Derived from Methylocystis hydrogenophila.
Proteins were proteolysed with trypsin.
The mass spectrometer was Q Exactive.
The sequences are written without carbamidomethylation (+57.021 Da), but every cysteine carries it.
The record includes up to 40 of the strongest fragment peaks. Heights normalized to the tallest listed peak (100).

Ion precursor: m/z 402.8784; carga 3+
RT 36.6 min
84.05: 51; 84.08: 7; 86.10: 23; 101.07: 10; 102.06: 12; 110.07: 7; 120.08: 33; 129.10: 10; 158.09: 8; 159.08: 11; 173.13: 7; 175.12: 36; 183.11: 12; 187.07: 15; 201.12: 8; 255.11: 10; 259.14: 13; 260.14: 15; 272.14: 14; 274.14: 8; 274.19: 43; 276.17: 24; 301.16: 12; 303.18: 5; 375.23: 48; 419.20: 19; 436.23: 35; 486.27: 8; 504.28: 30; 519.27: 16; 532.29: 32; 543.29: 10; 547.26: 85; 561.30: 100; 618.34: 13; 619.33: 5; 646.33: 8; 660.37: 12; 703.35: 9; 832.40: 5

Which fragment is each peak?
175.12 y1
276.17 y2
375.23 y3
504.28 y4
561.30 y5
660.37 y6
272.14 b2
419.20 b3
547.26 b4
646.33 b5
703.35 b6
832.40 b7
158.09 y1-NH3
259.14 y2-NH3
486.27 y4-H2O
543.29 y5-H2O
255.11 b2-NH3
519.27 a4
618.34 a5
159.08 GE-CO internal
173.13 VT-CO internal
183.11 VT-H2O internal
187.07 GE internal
201.12 VT internal
84.05 immonium E-H2O
101.07 immonium Q
102.06 immonium E
120.08 immonium F

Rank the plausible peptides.
DRFQVGEVTR, very high, 99%

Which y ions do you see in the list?
y1, y2, y3, y4, y5 and y6.